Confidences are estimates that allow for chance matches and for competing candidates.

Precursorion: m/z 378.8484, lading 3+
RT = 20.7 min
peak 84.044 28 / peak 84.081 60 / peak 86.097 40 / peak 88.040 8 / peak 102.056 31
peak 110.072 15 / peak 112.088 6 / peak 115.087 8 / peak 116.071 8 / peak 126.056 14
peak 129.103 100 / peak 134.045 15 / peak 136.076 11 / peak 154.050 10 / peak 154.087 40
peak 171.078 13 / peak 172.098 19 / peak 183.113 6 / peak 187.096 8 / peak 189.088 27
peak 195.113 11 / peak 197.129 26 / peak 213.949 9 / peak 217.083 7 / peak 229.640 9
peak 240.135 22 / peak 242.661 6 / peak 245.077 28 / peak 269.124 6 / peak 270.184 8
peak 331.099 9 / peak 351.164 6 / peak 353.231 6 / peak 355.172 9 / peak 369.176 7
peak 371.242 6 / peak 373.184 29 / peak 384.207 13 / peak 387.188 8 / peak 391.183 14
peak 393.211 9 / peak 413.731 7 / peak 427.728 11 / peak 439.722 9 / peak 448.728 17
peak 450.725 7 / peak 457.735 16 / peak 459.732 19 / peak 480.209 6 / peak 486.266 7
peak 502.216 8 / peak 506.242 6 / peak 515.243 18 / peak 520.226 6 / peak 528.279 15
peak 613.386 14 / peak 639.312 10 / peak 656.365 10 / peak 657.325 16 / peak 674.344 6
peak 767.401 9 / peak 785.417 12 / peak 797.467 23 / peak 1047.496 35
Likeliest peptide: SERLEEKED
Chance of being right: 99%
PTMs: none
Calculated mass: 1133.5200 Da
Cleavages seen: 7 of 8
Protein match: Filaggrin (FLG, P20930)
Species: Homo sapiens
Precursor neutral mass: 1133.523 Da
Fragment assignments:
peak 84.044 28 imm E-H2O / peak 84.081 60 imm K-NH3 / peak 86.097 40 imm L/I / peak 88.040 8 imm D / peak 102.056 31 imm E
peak 110.072 15 unknown / peak 112.088 6 imm R-NH3 / peak 115.087 8 unknown / peak 116.071 8 unknown / peak 126.056 14 unknown
peak 129.103 100 unknown / peak 134.045 15 y1+ / peak 136.076 11 unknown / peak 154.050 10 unknown / peak 154.087 40 unknown
peak 171.078 13 unknown / peak 172.098 19 unknown / peak 183.113 6 unknown / peak 187.096 8 b3++ / peak 189.088 27 a2+
peak 195.113 11 unknown / peak 197.129 26 unknown / peak 213.949 9 unknown / peak 217.083 7 b2+ / peak 229.640 9 unknown
peak 240.135 22 unknown / peak 242.661 6 unknown / peak 245.077 28 y2-H2O+ / peak 269.124 6 unknown / peak 270.184 8 unknown
peak 331.099 9 unknown / peak 351.164 6 unknown / peak 353.231 6 unknown / peak 355.172 9 b3-H2O+ / peak 369.176 7 int EEK-H2O
peak 371.242 6 unknown / peak 373.184 29 b3+ / peak 384.207 13 unknown / peak 387.188 8 int EEK / peak 391.183 14 y3+
peak 393.211 9 unknown / peak 413.731 7 unknown / peak 427.728 11 unknown / peak 439.722 9 unknown / peak 448.728 17 unknown
peak 450.725 7 y7-H2O++ / peak 457.735 16 unknown / peak 459.732 19 y7++ / peak 480.209 6 unknown / peak 486.266 7 b4+
peak 502.216 8 y4-H2O+ / peak 506.242 6 unknown / peak 515.243 18 y8-H2O++ / peak 520.226 6 y4+ / peak 528.279 15 int ERLE
peak 613.386 14 unknown / peak 639.312 10 unknown / peak 656.365 10 unknown / peak 657.325 16 unknown / peak 674.344 6 unknown
peak 767.401 9 unknown / peak 785.417 12 unknown / peak 797.467 23 unknown / peak 1047.496 35 y8+

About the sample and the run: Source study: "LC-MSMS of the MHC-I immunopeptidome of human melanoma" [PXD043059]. The material is from Homo sapiens. The sample: extract: MHC class I immunoprecipitated peptides. No protease step here; the peptides were measured undigested. Source instrument: orbitrap.